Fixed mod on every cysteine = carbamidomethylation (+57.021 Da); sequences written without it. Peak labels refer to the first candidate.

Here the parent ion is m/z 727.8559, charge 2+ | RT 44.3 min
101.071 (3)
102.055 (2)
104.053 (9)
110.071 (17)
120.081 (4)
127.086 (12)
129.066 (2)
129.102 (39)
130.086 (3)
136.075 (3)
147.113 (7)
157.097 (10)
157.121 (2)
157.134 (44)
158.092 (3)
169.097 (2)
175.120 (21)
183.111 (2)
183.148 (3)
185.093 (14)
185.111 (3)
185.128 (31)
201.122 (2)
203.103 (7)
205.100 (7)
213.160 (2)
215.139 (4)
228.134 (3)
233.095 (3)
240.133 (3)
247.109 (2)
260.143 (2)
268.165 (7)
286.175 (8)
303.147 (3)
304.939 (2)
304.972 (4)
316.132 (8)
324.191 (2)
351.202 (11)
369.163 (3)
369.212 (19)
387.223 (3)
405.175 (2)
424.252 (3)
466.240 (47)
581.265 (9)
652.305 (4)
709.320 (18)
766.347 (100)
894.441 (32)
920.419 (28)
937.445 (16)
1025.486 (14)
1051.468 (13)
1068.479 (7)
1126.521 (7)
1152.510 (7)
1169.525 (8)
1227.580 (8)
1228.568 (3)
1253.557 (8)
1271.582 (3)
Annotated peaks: {"175.120": "y1", "466.240": "y4", "581.265": "y5", "652.305": "y6", "709.320": "y7", "766.347": "y8", "937.445": "y9", "1068.479": "y10", "1169.525": "y11", "185.128": "b2", "286.175": "b3", "387.223": "b4", "158.092": "y1-NH3", "920.419": "y9-NH3", "1051.468": "y10-NH3", "1152.510": "y11-NH3", "1253.557": "y12-NH3", "268.165": "b3-H2O", "369.212": "b4-H2O", "157.134": "a2", "101.071": "GA-CO internal", "129.066": "GA internal", "185.093": "TT-H2O internal", "203.103": "TT internal", "205.100": "TM-CO internal", "215.139": "IT internal", "233.095": "TM internal", "303.147": "MK(+43.01) internal", "104.053": "immonium M", "120.081": "immonium F"}
Interpretation: AITTMK(+43.01)GGADSGFR (probable, 90%)
Modifications: carbamylation on K6; Error: -0.8 ppm; Bond coverage: 10 of 13; Residues whose order the peaks leave open: A1-I2, S11-F13

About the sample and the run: The biological source of the sample is Dreissena polymorpha. The protein sample was treated with trypsin for digestion. MS instrument: Q Exactive HF.